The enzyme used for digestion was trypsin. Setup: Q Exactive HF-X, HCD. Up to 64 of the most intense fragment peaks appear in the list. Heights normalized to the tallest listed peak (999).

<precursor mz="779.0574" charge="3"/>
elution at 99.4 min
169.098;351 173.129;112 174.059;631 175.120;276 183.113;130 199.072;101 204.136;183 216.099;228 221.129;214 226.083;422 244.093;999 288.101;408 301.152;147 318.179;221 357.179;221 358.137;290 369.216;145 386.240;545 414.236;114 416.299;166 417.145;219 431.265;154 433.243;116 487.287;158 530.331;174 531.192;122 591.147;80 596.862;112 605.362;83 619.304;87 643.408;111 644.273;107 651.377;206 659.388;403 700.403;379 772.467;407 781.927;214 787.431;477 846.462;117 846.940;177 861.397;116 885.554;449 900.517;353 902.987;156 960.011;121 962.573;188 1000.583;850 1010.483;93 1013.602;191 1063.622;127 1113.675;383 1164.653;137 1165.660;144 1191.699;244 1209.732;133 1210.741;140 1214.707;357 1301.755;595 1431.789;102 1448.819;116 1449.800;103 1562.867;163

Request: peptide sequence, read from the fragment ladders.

A neutral mass of 2334.150 Da follows from the precursor at m/z 779.0574 with charge 3+.

The y ladder begins at 19.018 (water plus a proton) and is read from the C-terminus:
y1 175.120: +156.102 = R
y3 416.299: +241.179 = possibly K + L/I (order not shown)
y5 659.388: +243.089 = possibly D + Q, or E + N, or G + W (order not shown)
y6 772.467: +113.079 = L/I
y7 885.554: +113.087 = L/I
y8 1000.583: +115.029 = D
y9 1113.675: +113.092 = L/I
y10 1214.707: +101.032 = T
y11 1301.755: +87.048 = S
y12 1448.819: +147.064 = F
y13 1562.867: +114.048 = N
MH+ exceeds the last y ion by 772.29, corresponding to an unread stretch

b-ion series, N-terminus onward, starting at 1.007 (a proton):
b1 174.059: +173.052 = M with the terminal +42.01
b2 288.101: +114.042 = N
b3 417.145: +129.044 = E
b4 531.192: +114.047 = N
b5 644.273: +113.081 = L/I

From b 644.273, y 1562.867 and the neutral mass: 129.02 = E

These singly charged ions give only part of the sequence: [+42.0106]-MNENLENFSTLDLL<243.089><241.179>R. I and L are not distinguished.

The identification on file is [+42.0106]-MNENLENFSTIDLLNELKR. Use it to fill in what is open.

243.089: NE, 243.086 by calculation
241.179: LK, 241.179 by calculation
The peptide's calculated mass is 2334.153 Da.

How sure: secure, 99%
Peaks accounted for:
int NE	244.093
y8	1000.583
b1	174.059
y11	1301.755
y7	885.554
int NE-H2O	226.083
b2	288.101
y6	772.467
y5	659.388
y9	1113.675
y10	1214.707
int NEN	358.137
y1	175.120
int NE-CO	216.099
int ENL	357.179
b3	417.145
y13(2+)	781.927
y11(2+)	651.377
y3	416.299
y13	1562.867
y15(2+)	902.987
b4	531.192
y16(2+)	960.011
y14(2+)	846.462
y12	1448.819
b5	644.273
y12-NH3	1431.789